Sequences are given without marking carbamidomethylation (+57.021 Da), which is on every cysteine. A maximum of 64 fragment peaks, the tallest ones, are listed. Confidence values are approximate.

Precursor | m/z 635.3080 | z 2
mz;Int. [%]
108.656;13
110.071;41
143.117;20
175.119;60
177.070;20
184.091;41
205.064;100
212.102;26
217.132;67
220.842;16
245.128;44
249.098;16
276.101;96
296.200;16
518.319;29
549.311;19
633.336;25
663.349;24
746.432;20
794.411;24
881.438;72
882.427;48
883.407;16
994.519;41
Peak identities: y(1) at 175.119 | a(2) at 177.070 | b(2) at 205.064 | b(3)-CH4SO at 212.102 | b(3) at 276.101 | y(5) at 549.311 | y(6) at 663.349 | y(7) at 794.411 | y(8) at 881.438 | y(9) at 994.519
Sequences that fit: {"M[Oxidation]GALSMNAGVFR": "99%"}
Chemical formula: C53H88N16O16S2 | Calculated monoisotopic mass: 1268.6006 Da | Bond coverage: 7 of 11 | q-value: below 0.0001 | Source protein: Dipeptidase PepV (pepV, A0A0H2ZMN4) | Protein's organism: Streptococcus pneumoniae | Residues whose order the peaks leave open: M1-G2, A8-F11

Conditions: Species listed for the study: Streptococcus pneumoniae TIGR4 and Streptococcus pneumoniae D39. Sample conditions: strain: D39; genotype: wild type; material: cell lysate; extract: size-exclusion fractions 4-5, >10 kDa, SDS-PAGE band. The enzyme used for digestion was trypsin. Instrument = Q Exactive HF.